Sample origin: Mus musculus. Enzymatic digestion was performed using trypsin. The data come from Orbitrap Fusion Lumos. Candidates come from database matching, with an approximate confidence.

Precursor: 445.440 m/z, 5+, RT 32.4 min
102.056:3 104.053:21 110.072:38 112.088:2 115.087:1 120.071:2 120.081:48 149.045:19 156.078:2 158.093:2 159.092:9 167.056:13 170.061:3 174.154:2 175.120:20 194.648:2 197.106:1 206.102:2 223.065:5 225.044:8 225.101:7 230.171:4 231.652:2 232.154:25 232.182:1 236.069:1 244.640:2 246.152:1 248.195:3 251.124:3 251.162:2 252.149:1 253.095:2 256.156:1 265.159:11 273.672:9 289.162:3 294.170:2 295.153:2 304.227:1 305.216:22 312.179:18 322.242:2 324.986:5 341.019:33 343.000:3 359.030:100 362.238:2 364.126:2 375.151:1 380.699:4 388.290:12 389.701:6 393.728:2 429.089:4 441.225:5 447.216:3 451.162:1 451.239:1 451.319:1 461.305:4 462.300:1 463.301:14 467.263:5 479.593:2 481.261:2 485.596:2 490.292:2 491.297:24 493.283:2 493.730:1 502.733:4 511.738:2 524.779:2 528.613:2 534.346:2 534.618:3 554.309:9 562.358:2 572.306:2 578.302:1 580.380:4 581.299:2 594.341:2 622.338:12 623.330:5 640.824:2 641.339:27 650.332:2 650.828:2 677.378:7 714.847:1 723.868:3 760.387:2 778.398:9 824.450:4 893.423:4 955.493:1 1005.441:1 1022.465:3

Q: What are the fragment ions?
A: y1 +R at 175.120, y2 +H at 312.179, y3 +E at 441.225, y4 +L at 554.309, y5 +S at 641.339, y6 +H at 778.398, y6++ at 389.701, y7 +D at 893.423, y7++ at 447.216, y8 +E at 1022.465, y8++ at 511.738, y9+++ +K[TMTpro] at 485.596, y10+++ +F at 534.618, y11+++ +M at 578.302, b1 +[TMTpro]-W at 491.297, b2 +M at 622.338, y1-NH3 at 158.093, y2-H2O at 294.170, y2-NH3 at 295.153, y5-H2O at 623.330, y6-H2O at 760.387, y6-H2O++ at 380.699, y8-NH3 at 1005.441, y8-H2O++ at 502.733, a1 at 463.301, a2 at 594.341, internal-DH at 253.095, internal-FK[TMTpro] at 580.380, internal-K[TMTpro]ED at 677.378, internal-FK[TMTpro]ED at 824.450, immonium E at 102.056, immonium M at 104.053, immonium H at 110.072, immonium R-NH3 at 112.088, immonium F at 120.081, immonium W at 159.092, intact tag at 305.216

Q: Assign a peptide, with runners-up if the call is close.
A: [TMTpro]-WMFK[TMTpro]EDHSLEHR
Match confidence: 0.99

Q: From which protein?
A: Gamma-aminobutyric acid receptor-associated protein-like 2 (Gabarapl2, P60521), residues 3 to 14.

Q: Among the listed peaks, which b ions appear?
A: b1 and b2.

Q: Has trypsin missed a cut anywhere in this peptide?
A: 1: after K4.

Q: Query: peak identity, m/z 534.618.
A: What appears at m/z 534.618 is y10+++, namely the last 10 residues (FKEDHSLEHR), charge 3+.